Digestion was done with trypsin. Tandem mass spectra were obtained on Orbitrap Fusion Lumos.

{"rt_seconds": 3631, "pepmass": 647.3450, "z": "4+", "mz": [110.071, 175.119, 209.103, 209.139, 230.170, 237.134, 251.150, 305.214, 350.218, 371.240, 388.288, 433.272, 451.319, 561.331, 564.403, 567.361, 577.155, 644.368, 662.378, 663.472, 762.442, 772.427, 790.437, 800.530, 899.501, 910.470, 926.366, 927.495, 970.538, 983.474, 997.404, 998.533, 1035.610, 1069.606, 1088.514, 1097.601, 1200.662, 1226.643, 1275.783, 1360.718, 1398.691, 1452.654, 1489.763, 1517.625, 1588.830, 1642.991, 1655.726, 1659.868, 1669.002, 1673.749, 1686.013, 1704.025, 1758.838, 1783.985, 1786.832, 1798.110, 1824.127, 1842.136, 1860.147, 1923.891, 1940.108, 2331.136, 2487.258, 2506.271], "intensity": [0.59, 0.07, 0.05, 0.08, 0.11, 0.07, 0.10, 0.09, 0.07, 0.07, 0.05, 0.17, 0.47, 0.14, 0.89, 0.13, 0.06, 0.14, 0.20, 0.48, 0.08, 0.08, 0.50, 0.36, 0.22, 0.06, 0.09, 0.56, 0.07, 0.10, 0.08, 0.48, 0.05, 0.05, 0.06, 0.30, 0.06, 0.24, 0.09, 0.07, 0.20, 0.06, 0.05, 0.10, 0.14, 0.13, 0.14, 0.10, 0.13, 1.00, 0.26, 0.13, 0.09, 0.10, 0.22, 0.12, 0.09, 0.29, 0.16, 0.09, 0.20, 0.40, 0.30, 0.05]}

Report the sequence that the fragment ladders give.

Precursor m/z 647.3450, charge 4+, neutral mass 2585.351 Da.

Beginning at water plus a proton (19.018), read the y ions from the C-terminus:
y1 451.319: +432.301 = K(+304.21)
y2 564.403: +113.084 = L/I
y3 663.472: +99.069 = V
y4 800.530: +137.058 = H
y? 1360.718: +560.188 = a stretch that the mass alone does not identify
y? 1489.763: +129.045 = E
y? 1588.830: +99.067 = V
y? 1659.868: +71.038 = A
Between the last y ion and the whole peptide (MH+): 926.49 = a stretch that the mass alone does not identify

b series, read from the N-terminus, starting from a proton (1.007):
b1 433.272: +432.265 = Q with the terminal +304.21
b2 561.331: +128.059 = Q
b3 662.378: +101.047 = T
b4 790.437: +128.059 = Q
b5 927.495: +137.058 = H
b6 998.533: +71.038 = A
b7 1097.601: +99.068 = V
b8 1226.643: +129.042 = E
b10 1398.691: +172.048 = maybe D + G; order not shown
b12 1673.749: +275.058 = maybe C(+57.02) + D; order not shown
b13 1786.832: +113.083 = L/I
b14 1923.891: +137.059 = H
From the final b ion to the full peptide (MH+, water subtracted): 644.46 = a stretch that the mass alone does not identify

Together the steps give [+304.2071]-QQTQHAVE{172.048}{275.058}LHVLK[+304.2071], with each open stretch written as its mass. Each L may be isoleucine.

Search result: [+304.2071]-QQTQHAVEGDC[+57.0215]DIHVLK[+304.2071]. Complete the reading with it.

172.048 = GD (calculated 172.048)
275.058 = C[+57.0215]D (calculated 275.058)
The peptide's calculated mass is 2585.352 Da.

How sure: very high, 99%
Peak assignments: {"b12": 1673.749, "y2": 564.403, "H immonium": 110.071, "b5": 927.495, "b4": 790.437, "b6": 998.533, "y3": 663.472, "y1": 451.319, "y4": 800.530, "b7": 1097.601, "b8": 1226.643, "a5": 899.501, "b13": 1786.832, "b10": 1398.691, "b3": 662.378, "b1": 433.272, "b2": 561.331, "b12-H2O": 1655.726, "b3-H2O": 644.368, "y11": 1588.830, "y12": 1659.868, "int(IH)": 251.150, "a13": 1758.838, "b14": 1923.891, "cleaved tag": 305.214, "b4-H2O": 772.427, "a4": 762.442, "int(HV-CO)": 209.139, "int(IHV)": 350.218, "a6": 970.538, "y9": 1360.718, "int(HV)": 237.134, "b5-NH3": 910.470, "y10": 1489.763, "a7": 1069.606, "int(HA)": 209.103}